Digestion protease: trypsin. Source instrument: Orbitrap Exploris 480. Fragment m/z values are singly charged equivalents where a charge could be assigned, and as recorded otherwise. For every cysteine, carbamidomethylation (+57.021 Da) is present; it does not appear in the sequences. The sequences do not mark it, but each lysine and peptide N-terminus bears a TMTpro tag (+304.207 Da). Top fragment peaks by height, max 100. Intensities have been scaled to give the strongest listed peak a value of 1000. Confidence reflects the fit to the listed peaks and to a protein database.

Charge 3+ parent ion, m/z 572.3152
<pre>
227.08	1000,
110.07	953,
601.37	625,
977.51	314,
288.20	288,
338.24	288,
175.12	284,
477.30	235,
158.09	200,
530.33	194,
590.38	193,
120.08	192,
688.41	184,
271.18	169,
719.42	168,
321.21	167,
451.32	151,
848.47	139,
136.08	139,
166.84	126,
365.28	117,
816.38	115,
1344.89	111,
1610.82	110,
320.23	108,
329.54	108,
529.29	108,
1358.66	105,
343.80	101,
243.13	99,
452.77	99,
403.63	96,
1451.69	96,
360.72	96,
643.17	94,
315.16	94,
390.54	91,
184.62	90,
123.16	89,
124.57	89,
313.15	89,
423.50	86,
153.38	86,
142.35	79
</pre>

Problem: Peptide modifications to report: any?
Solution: No, none.

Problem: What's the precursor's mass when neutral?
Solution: 1713.924 Da, which is the difference m/z − 1.00728 multiplied by 3.

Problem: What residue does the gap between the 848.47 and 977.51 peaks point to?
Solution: The residue matching the gap of 129.04 is glutamate (E), residue mass 129.04.

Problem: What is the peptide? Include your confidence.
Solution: ATIEEEHALELR - 0.99

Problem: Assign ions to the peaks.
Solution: imm(H) 110.07, y1-NH3 158.09, y1 175.12, internal IE 243.13, y2-NH3 271.18, y2 288.20, b2 477.30, y4 530.33, b3 590.38, y5 601.37, b4 719.42, b5 848.47, b6 977.51

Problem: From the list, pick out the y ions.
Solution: y1, y2, y4 and y5.

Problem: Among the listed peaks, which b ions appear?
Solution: b2, b3, b4, b5 and b6.

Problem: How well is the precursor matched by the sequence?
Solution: From the calculated m/z, 572.3147, an error of +0.9 ppm follows.

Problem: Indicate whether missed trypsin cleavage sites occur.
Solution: No missed cleavages.